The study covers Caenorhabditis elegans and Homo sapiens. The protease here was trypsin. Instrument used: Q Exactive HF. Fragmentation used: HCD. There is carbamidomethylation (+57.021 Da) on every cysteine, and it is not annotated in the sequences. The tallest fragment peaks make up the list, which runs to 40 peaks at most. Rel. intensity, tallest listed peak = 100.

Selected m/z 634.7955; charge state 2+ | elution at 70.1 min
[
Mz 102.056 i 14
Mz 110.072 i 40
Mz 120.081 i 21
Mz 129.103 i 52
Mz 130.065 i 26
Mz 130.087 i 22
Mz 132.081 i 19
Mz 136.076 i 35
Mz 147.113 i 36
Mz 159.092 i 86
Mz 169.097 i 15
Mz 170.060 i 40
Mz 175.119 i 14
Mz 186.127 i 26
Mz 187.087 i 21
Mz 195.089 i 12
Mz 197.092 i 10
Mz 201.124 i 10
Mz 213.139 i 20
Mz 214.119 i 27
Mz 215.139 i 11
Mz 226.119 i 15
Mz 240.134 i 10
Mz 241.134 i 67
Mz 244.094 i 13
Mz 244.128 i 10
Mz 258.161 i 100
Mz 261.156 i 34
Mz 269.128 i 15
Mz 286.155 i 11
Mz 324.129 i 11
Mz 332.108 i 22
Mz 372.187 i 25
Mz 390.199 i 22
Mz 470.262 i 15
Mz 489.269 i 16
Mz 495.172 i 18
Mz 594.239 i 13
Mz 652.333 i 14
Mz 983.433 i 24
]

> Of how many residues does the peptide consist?
The peptide has 10 residues.

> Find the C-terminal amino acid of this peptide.
Lysine, symbol K.

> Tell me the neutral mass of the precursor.
The value is 1267.576 Da, the product of (m/z − 1.00728) and 2.

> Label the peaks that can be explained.
258.161 (a2), 159.092 (W immonium), 129.103 (y1-H2O), 147.113 (y1), 136.076 (Y immonium), 261.156 (y2), 372.187 (y3-H2O), 983.433 (y8), 332.108 (int. DTD), 130.087 (y1-NH3), 390.199 (y3), 495.172 (int. DTDY), 489.269 (y4), 652.333 (y5), 102.056 (E immonium), 244.094 (int. EN), 286.155 (b2), 244.128 (y2-NH3)

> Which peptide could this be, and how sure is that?
WVDTDYVENK (confidence 0.99)